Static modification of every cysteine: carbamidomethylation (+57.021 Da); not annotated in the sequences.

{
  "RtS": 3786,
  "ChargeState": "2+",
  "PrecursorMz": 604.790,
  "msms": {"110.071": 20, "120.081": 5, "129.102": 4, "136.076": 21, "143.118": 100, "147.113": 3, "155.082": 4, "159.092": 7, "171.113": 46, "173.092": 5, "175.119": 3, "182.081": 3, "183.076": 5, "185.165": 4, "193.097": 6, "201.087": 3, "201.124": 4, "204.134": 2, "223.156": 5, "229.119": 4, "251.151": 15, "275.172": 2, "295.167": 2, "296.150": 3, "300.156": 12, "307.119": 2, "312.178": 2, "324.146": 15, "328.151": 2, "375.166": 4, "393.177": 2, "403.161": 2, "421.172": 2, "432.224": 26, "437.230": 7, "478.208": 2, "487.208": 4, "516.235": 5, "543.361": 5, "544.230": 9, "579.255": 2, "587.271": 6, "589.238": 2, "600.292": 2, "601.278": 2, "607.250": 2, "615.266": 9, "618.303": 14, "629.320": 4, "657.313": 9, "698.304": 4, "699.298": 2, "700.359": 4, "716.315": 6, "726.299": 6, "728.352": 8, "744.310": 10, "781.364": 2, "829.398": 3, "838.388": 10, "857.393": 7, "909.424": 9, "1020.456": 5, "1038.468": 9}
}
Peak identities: y1 at 182.081, y2 at 295.167, y3 at 432.224, y4 at 618.303, y5 at 781.364, y6 at 838.388, y7 at 909.424, y8 at 1038.468, b2 at 171.113, b3 at 300.156, y4-H2O at 600.292, y8-H2O at 1020.456, a2 at 143.118, internal-EA-CO at 173.092, internal-EA-H2O at 183.076, internal-EA at 201.087, internal-VE-CO at 201.124, internal-HL-CO at 223.156, internal-VE at 229.119, internal-HL at 251.151, internal-WH-CO at 296.150, internal-WH at 324.146, internal-EAGY at 421.172, internal-WHL at 437.230, internal-AGYW at 478.208, internal-YWH at 487.208, internal-GYWH at 544.230, imm H at 110.071, imm Y at 136.076, imm W at 159.092
Possible sequences: {"AVEAGYWHLY": 0.99}
Chemical formula: C59H77N13O15
Calculated mass: 1207.5662 Da
Cleavages seen: 8 of 9
Protein: Pyruvate:ferredoxin oxidoreductase (nifJ, A0A857DJY3)
Position in protein: 1102-1111
Observed mass: 1207.565 Da
Termini: one end was not made by the enzyme

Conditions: Digestion of the proteins employed trypsin. Mass spectrometer Orbitrap Exploris 480, fragmentation HCD.